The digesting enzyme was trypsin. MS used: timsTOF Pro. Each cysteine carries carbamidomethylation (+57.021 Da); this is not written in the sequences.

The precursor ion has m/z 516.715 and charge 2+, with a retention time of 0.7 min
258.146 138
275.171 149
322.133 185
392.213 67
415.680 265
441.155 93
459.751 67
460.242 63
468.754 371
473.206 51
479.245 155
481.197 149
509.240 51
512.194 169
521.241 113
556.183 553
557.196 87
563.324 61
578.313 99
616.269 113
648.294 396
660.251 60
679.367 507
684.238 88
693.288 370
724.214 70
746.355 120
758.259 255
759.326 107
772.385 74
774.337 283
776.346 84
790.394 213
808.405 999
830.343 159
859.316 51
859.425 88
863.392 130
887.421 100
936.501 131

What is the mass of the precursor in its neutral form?
1031.415 Da, the result of (m/z minus 1.00728) times 2.

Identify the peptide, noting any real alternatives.
AMHGDMDQK 99%

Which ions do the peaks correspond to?
693.288 = y6 | 415.680 = y7^2 | 758.259 = b7 | 322.133 = b3-H2O | 512.194 = b5 | 830.343 = y7 | 275.171 = y2 | 481.197 = y8^2 | 258.146 = y2-NH3 | 521.241 = y4 | 441.155 = int MHGD

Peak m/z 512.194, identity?
m/z 512.194 represents b5, namely the first 5 residues (AMHGD), charge 1+.